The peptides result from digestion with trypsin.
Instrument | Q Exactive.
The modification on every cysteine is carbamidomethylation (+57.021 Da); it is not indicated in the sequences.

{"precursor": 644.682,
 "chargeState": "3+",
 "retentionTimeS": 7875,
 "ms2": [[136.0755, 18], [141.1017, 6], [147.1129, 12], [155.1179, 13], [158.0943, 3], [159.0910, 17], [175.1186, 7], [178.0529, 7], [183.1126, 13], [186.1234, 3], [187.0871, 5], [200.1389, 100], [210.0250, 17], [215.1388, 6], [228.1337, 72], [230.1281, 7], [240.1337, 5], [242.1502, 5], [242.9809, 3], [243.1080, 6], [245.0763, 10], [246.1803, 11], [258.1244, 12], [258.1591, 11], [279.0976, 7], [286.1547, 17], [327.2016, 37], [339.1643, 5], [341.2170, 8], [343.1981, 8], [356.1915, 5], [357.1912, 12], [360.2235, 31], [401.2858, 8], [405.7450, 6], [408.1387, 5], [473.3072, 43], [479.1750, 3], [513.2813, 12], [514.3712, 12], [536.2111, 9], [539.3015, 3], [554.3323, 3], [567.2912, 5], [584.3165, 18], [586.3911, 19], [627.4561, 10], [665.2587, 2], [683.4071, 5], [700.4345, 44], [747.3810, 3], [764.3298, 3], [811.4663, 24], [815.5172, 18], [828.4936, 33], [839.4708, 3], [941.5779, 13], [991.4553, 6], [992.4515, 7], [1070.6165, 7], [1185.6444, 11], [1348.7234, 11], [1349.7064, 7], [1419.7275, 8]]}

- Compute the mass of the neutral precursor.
  A neutral mass of 1931.024 Da follows from (m/z − 1.00728) × 3.

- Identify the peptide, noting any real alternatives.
  #1 NIVWAYDELQNILNVK (prob. 99%)

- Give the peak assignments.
  a2 (200.1389), b2 (228.1337), y6 (700.4345), y4 (473.3072), b3 (327.2016), y7 (828.4936), y3 (360.2235), y7-NH3 (811.4663), y5 (586.3911), Imm-Y (136.0755), b5 (584.3165), int VW (286.1547), Imm-W (159.0910), y8 (941.5779), int WA (258.1244), int VWA (357.1912), b4 (513.2813), y1 (147.1129), int VW-CO (258.1591), y10 (1185.6444), y2 (246.1803), int DE (245.0763), int WAYD (536.2111), y3-NH3 (343.1981), int NIL (341.2170), int WA-CO (230.1281), int YD (279.0976), b8 isotope (992.4515), y9 (1070.6165), b8 (991.4553), int QN (243.1080), b5-NH3 (567.2912), y6-NH3 (683.4071), int YDE (408.1387), int LQ (242.1502), int LQN (356.1915), b6 (747.3810), int AYDE (479.1750)

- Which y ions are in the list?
  y1, y2, y3, y4, y5, y6, y7, y8, y9 and y10.

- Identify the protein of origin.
  DNA 3'-5' helicase II (PA1372, Q9I3X2), residues 377 to 392.

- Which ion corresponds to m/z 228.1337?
  That peak, m/z 228.1337, is b2: the first 2 residues (NI), charge 1+.

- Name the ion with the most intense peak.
  The peak at m/z 200.1389 comes from a2, that is, the first 2 residues (NI), charge 1+, minus CO.